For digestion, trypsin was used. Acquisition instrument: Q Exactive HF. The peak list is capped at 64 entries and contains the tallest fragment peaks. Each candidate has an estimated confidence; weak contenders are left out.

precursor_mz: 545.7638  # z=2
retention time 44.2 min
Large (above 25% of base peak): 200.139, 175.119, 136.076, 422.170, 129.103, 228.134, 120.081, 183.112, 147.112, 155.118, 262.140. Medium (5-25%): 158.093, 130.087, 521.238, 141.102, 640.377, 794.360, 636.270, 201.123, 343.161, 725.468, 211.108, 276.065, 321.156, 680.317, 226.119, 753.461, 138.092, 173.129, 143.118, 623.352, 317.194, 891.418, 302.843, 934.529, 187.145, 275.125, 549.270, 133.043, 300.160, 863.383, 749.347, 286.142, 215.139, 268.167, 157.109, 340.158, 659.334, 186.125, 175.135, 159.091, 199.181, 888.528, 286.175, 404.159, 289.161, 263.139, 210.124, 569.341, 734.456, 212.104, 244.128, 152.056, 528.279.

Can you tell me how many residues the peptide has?
Peptide length = 9 residues.

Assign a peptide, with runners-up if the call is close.
NLNLDVC[Carbamidomethyl]DK
Confidence: 0.99

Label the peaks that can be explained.
129.103 y1-H2O, 130.087 y1-NH3, 133.043 imm C(cam), 147.112 y1, 200.139 a2, 210.124 b2-H2O, 211.108 b2-NH3, 228.134 b2, 244.128 y2-H2O, 262.140 y2, 343.161 int NLD, 404.159 y3-H2O, 422.170 y3, 521.238 y4, 636.270 y5, 749.347 y6, 863.383 y7